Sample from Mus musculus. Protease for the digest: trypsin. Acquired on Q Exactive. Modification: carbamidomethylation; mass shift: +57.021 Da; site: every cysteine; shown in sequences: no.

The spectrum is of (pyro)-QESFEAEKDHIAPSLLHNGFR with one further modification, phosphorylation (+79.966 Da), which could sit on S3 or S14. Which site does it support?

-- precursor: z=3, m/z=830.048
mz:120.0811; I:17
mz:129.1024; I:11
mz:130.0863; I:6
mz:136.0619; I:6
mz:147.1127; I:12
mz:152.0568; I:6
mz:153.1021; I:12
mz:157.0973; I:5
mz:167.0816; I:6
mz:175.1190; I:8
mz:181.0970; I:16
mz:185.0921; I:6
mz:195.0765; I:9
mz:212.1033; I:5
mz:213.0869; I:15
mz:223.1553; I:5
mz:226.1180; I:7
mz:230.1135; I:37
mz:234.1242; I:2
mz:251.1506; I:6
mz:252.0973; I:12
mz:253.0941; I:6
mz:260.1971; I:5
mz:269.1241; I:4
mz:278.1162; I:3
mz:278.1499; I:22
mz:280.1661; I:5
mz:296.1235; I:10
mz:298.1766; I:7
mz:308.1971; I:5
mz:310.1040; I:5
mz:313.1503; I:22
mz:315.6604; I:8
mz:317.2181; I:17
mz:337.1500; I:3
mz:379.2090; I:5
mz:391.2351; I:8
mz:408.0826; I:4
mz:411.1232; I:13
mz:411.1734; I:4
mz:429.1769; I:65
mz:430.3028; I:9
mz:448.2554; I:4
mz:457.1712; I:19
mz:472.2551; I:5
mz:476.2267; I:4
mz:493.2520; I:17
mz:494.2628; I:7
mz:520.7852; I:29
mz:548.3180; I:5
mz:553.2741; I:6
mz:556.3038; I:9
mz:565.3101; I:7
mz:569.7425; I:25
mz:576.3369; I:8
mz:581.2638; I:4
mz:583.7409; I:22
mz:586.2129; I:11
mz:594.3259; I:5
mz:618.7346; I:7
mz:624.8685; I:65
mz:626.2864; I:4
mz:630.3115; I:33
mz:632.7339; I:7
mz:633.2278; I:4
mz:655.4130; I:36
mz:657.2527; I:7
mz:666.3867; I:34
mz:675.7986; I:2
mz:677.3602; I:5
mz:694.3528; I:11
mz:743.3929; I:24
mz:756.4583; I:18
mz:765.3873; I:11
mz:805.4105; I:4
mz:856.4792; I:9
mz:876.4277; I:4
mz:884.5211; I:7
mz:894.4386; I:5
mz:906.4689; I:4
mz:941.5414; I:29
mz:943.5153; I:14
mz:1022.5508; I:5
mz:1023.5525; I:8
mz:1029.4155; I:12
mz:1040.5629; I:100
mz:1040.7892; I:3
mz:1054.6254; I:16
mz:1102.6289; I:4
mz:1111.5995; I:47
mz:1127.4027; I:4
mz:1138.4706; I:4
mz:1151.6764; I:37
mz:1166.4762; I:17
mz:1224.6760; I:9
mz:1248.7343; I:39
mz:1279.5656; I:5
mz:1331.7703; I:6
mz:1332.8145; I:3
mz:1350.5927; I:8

It is S3, and not S14, that fits y9++ at 520.7852, y9+ at 1040.5629 and y10+ at 1111.5995. So it is S3: (pyro)-QES(ph)FEAEKDHIAPSLLHNGFR.

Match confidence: 99%
Ions assigned: 1040.5629 (y9+) | 1111.5995 (y10+) | 630.3115 (y5+) | 520.7852 (y9++) | 743.3929 (y6+) | 583.7409 (b10-H3PO4++) | 457.1712 (b4-H3PO4+) | 120.0811 (F immonium) | 493.2520 (y4+) | 1166.4762 (b10-H3PO4+) | 213.0869 (a2+) | 943.5153 (y8+) | 1029.4155 (b9-H3PO4+) | 586.2129 (b5-H3PO4+) | 694.3528 (y18+++) | 556.3038 (y10++) | 1224.6760 (y11+) | 856.4792 (y7+) | 315.6604 (y5++) | 175.1190 (y1+) | 1350.5927 (b12-H3PO4+) | 632.7339 (b10++) | 298.1766 (int(PSL)) | 657.2527 (b6-H3PO4+) | 1022.5508 (y9-H2O+) | 379.2090 (y3+) | 548.3180 (int(PSLLH)) | 1279.5656 (b11-H3PO4+) | 280.1661 (int(PSL-H2O)) | 310.1040 (b3-H3PO4+) | 472.2551 (y8++) | 408.0826 (b3+) | 476.2267 (y4-NH3+) | 1127.4027 (b9+) | 675.7986 (b12-H3PO4++)